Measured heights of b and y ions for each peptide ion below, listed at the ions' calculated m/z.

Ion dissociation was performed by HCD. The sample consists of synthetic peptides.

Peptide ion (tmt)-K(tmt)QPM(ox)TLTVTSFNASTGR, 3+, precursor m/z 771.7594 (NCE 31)
175.119	30	y1
294.218	10	b1^2+
358.247	50	b2^2+
480.291	20	b4^2+
530.815	40	b5^2+
587.357	50	b6^2+
605.300	20	y6
637.881	60	b7^2+
687.415	40	b8^2+
715.487	10	b2
737.939	30	b9^2+
752.369	30	y7
781.455	10	b10^2+
839.401	40	y8
912.010	10	b12^2+
940.448	100	y9
1039.517	50	y10
1140.564	70	y11
1253.648	30	y12
1354.696	20	y13

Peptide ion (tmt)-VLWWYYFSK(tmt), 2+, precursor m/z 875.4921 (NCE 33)
329.239	87	b1
376.276	53	y1
442.323	100	b2
463.308	37	y2
610.376	39	y3
628.402	75	b3
773.440	61	y4
814.481	41	b4
936.503	83	y5
977.545	36	b5
1122.582	58	y6
1308.661	32	y7
1421.745	33	y8

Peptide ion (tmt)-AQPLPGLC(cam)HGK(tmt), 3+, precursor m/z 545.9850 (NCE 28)
285.682	74	y3^2+
301.207	7	b1
365.697	59	y4^2+
376.276	17	y1
422.239	13	y5^2+
429.266	72	b2
433.297	98	y2
450.750	3	y6^2+
499.276	100	y7^2+
526.319	6	b3
555.818	1	y8^2+
570.356	68	y3
602.329	18	b9^2+
604.345	11	y9^2+
630.840	6	b10^2+
639.403	87	b4
730.387	28	y4
793.477	23	b6
843.471	2	y5
900.492	7	y6
906.561	28	b7
997.545	19	y7
1066.592	18	b8

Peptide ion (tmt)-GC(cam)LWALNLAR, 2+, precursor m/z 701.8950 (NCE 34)
175.119	100	y1
246.156	12	y2
287.192	19	b1
447.222	25	b2
560.306	39	b3
657.404	28	y6
746.386	49	b4
817.423	82	b5
843.484	40	y7
930.507	45	b6
956.568	14	y8
1044.550	47	b7
1116.598	14	y9
1157.634	14	b8
1228.671	29	b9

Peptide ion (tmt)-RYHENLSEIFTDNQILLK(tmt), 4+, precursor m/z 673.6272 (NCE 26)
301.726	3	y3^2+
358.268	3	y4^2+
376.276	54	y1
489.360	76	y2
506.935	3	b10^3+
540.617	5	b11^3+
578.960	3	b12^3+
602.444	100	y3
616.974	27	b13^3+
629.823	14	b8^2+
659.660	73	b14^3+
686.365	43	b9^2+
697.355	14	b15^3+
715.528	24	y4
759.899	43	b10^2+
810.423	19	b11^2+
867.936	27	b12^2+
924.958	14	b13^2+
988.987	54	b14^2+
1045.529	8	b15^2+
1102.071	3	b16^2+

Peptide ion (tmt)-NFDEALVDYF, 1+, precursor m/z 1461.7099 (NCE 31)
344.213	19	b1
491.282	9	b2
606.308	64	b3
735.351	60	b4
806.388	100	b5
919.472	98	b6
1018.541	38	b7
1133.568	86	b8
1296.631	12	b9

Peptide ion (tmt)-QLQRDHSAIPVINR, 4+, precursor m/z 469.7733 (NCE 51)
175.119	60	y1
289.162	12	y2
299.687	2	y5^2+
336.524	4	b6^3+
358.229	46	b1
365.535	3	b7^3+
378.240	9	b4^2+
402.246	41	y3
435.264	3	y8^2+
435.753	100	b5^2+
471.313	19	b2
501.314	39	y4
503.793	2	y9^2+
504.283	18	b6^2+
547.799	10	b7^2+
583.317	3	b8^2+
598.367	46	y5
599.371	27	b3
870.500	2	b5

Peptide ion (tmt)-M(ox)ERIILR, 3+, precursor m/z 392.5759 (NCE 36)
175.119	100	y1
288.203	50	y2
331.678	11	b3^2+
335.740	42	y5^2+
377.206	9	b1
400.261	56	y6^2+
401.287	77	y3
444.762	9	b5^2+
506.248	4	b2
514.371	54	y4

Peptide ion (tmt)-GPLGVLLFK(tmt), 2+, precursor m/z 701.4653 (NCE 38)
287.192	90	b1
376.276	94	y1
384.244	12	b2
497.328	42	b3
523.344	100	y2
554.350	79	b4
558.373	4	y8^2+
636.428	72	y3
653.418	98	b5
749.512	79	y4
766.502	85	b6
848.581	19	y5
879.586	62	b7
905.602	42	y6
1018.686	6	y7
1026.655	23	b8
1115.739	30	y8